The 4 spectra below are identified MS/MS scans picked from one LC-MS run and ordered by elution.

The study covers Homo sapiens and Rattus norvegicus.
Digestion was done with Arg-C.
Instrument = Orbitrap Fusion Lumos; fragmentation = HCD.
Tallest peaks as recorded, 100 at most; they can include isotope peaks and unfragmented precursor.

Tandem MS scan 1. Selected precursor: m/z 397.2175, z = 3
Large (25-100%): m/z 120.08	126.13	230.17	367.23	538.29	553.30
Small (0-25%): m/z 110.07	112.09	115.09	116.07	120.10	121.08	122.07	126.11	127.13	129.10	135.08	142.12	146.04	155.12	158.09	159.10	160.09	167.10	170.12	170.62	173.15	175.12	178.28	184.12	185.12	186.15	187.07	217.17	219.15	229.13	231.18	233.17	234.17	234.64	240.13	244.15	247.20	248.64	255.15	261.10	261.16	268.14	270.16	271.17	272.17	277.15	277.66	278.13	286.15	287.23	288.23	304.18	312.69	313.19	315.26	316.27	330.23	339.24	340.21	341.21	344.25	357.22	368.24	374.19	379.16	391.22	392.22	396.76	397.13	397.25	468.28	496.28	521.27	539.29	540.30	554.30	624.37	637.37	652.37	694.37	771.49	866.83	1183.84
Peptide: [+229.1629]-HEGVFICR (90%)
Annotation: {"110.07": "H immonium", "112.09": "R-NH3 immonium", "120.08": "F immonium", "121.08": "F immonium 13C", "126.13": "tag reporter", "127.13": "tag reporter", "158.09": "y1-NH3", "175.12": "y1", "184.12": "b1++", "187.07": "internal EG", "230.17": "cleaved tag", "231.18": "cleaved tag 13C", "248.64": "b2++", "261.10": "y2-NH3", "268.14": "b3-H2O++", "277.15": "b3++", "277.66": "b3++ 13C", "278.13": "y2", "339.24": "a1", "367.23": "b1", "368.24": "b1 13C", "374.19": "y3-NH3", "391.22": "y3", "392.22": "y3 13C", "468.28": "a2", "496.28": "b2", "521.27": "y4-NH3", "538.29": "y4", "539.29": "y4 13C", "540.30": "y4 13C2", "553.30": "b3", "624.37": "a4", "637.37": "y5", "652.37": "b4", "694.37": "y6"}

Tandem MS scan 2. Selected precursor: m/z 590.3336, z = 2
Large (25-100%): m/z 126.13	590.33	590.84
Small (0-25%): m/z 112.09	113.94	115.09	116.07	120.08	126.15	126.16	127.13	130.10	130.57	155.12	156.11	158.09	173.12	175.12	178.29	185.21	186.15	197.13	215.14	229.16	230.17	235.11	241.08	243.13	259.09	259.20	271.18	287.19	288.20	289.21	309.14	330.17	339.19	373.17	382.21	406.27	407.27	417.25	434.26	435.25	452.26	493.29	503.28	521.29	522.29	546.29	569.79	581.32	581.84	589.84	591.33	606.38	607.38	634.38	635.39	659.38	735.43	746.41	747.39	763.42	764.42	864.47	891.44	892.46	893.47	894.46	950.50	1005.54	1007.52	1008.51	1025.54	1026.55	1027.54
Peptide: (tmt)-GFSLEELR (99%)
Elemental formula: C50[13C]4H87N12[15N]O16
Mass error: +2.4 ppm
Bond coverage: 7 of 7
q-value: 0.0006
Annotation: {"112.09": "R-NH3 immonium", "120.08": "F immonium", "126.13": "tag reporter", "127.13": "tag reporter", "158.09": "y1-NH3", "175.12": "y1", "230.17": "cleaved tag", "235.11": "internal FS", "241.08": "internal EE-H2O", "243.13": "internal LE", "259.09": "internal EE", "259.20": "a1", "271.18": "y2-NH3", "287.19": "b1", "288.20": "y2", "289.21": "y2 13C", "406.27": "a2", "407.27": "a2 13C", "417.25": "y3", "434.26": "b2", "493.29": "a3", "503.28": "b3-H2O", "521.29": "b3", "522.29": "b3 13C", "546.29": "y4", "581.32": "p-H2O++", "590.33": "p++", "590.84": "p++ 13C", "591.33": "p++ 13C2", "606.38": "a4", "607.38": "a4 13C", "634.38": "b4", "659.38": "y5", "735.43": "a5", "746.41": "y6", "763.42": "b5", "764.42": "b5 13C", "864.47": "a6", "892.46": "b6", "893.47": "b6 13C", "1005.54": "b7"}

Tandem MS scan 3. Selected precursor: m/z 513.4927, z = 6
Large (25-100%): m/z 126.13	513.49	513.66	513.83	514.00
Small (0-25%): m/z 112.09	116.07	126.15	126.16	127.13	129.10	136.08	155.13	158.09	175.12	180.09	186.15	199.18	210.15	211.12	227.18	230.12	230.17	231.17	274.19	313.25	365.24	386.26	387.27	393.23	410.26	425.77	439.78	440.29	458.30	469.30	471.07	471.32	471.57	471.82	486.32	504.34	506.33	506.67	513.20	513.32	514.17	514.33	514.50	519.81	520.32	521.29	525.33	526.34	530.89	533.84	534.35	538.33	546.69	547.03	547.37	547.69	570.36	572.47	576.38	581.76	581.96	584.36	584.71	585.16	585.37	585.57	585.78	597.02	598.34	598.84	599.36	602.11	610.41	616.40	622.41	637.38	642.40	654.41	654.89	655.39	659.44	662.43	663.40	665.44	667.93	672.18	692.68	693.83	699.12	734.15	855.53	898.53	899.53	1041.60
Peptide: (tmt)-YQK(tmt)STELLIRK(tmt)LPFQRLVR (90%)
Elemental formula: C134[13C]12H246N35[15N]3O33
Mass error: +2.3 ppm
Bond coverage: 8 of 18
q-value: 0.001
Annotation: {"112.09": "R-NH3 immonium", "126.13": "tag reporter", "127.13": "tag reporter", "136.08": "Y immonium", "158.09": "y1-NH3", "175.12": "y1", "230.17": "cleaved tag", "231.17": "cleaved tag 13C", "274.19": "y2", "365.24": "a1", "387.27": "y3", "393.23": "b1", "439.78": "b3++", "469.30": "internal ELLI", "513.49": "p^6", "513.66": "p^6 13C", "513.83": "p^6 13C2", "514.00": "p^6 13C3", "521.29": "b2", "598.34": "b6++", "598.84": "b6++ 13C", "654.41": "y5-NH3", "654.89": "b7++", "655.39": "b7++ 13C", "898.53": "y7-NH3", "899.53": "y7-NH3 13C"}

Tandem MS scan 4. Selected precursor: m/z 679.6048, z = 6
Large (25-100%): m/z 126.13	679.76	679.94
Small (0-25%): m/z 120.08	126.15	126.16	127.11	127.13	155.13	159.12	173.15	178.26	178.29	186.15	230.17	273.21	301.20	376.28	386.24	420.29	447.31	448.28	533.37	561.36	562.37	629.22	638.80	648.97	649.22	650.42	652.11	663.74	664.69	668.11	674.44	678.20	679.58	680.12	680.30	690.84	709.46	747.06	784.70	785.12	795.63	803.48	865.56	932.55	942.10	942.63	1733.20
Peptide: (tmt)-AFLIEEQK(tmt)IVVK(tmt)VLK(tmt)AQAQSQK(tmt)AK(tmt) (90%)
Elemental formula: C171[13C]24H333N39[15N]6O46
Mass error: +3.0 ppm
Bond coverage: 7 of 23
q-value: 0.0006
Annotation: {"120.08": "F immonium", "126.13": "tag reporter", "127.13": "tag reporter", "230.17": "cleaved tag", "273.21": "a1", "301.20": "b1", "376.28": "y1", "420.29": "a2", "447.31": "y2", "448.28": "b2", "533.37": "a3", "561.36": "b3", "674.44": "b4", "803.48": "b5"}